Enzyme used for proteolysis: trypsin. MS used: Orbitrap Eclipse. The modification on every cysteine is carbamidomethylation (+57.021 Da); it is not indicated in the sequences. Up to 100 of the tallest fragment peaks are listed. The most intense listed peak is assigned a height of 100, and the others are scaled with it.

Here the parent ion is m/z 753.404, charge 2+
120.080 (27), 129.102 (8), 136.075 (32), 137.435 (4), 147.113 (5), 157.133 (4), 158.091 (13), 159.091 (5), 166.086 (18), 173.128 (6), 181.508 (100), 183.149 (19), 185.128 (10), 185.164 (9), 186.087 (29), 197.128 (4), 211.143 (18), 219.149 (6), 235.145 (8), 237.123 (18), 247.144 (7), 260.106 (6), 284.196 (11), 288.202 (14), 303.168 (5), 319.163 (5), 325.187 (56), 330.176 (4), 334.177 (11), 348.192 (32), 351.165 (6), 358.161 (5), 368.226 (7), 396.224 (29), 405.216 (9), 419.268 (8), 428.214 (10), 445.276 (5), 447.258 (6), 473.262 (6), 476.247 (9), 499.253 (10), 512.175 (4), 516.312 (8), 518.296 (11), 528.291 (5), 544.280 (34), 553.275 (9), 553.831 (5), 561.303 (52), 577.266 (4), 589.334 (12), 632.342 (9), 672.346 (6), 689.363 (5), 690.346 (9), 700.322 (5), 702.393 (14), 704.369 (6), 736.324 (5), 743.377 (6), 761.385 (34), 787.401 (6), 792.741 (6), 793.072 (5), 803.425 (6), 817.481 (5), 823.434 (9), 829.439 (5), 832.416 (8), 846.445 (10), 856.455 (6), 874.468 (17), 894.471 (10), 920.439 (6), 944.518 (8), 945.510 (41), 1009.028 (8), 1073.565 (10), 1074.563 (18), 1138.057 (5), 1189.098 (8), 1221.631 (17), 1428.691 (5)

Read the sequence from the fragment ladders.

The precursor at m/z 753.404, charge 2+, has a neutral mass of 1504.793 Da.

Reading from the C-terminal end, the y series starts at water plus a proton (19.018):
y1 166.086: +147.068 = F
y2 237.123: +71.037 = A
y3 351.165: +114.042 = N
y5 561.303: +210.138 = maybe L/I + P; order not shown
y6 632.342: +71.039 = A
MH+ minus the last y ion: 873.46 = an unread stretch

For the b series, read from the N-terminus and start from a proton (1.007):
b2 185.128: +184.121 = maybe A + L/I; order not shown
b3 348.192: +163.064 = Y
b4 447.258: +99.066 = V
b5 518.296: +71.038 = A
b6 589.334: +71.038 = A
b8 761.385: +172.051 = maybe D + G; order not shown
b9 874.468: +113.083 = L/I
b10 945.510: +71.042 = A

The steps fix <184.121>YVAA<172.051>LA<210.138>NAF, where a mass stands for residues that they leave open. Any L could be I.

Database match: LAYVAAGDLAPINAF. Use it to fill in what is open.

Gap 184.121 -> LA (184.121)
Gap 172.051 -> GD (172.048)
Gap 210.138 -> PI (210.137)
Total: 1504.793 Da calculated, 1504.793 Da from the precursor.

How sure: 99%
Peaks accounted for: 120.08 (Imm-F), 136.08 (Imm-Y), 157.13 (a2), 166.09 (y1), 185.13 (b2), 237.12 (y2), 325.19 (internal-PIN), 330.18 (b3-H2O), 334.18 (internal-AYV), 348.19 (b3), 351.17 (y3), 396.22 (internal-APIN), 405.22 (internal-AYVA), 419.27 (a4), 447.26 (b4), 518.30 (b5), 544.28 (y5-NH3), 561.30 (y5), 589.33 (b6), 632.34 (y6), 743.38 (b8-H2O), 761.39 (b8), 856.46 (b9-H2O), 874.47 (b9), 945.51 (b10)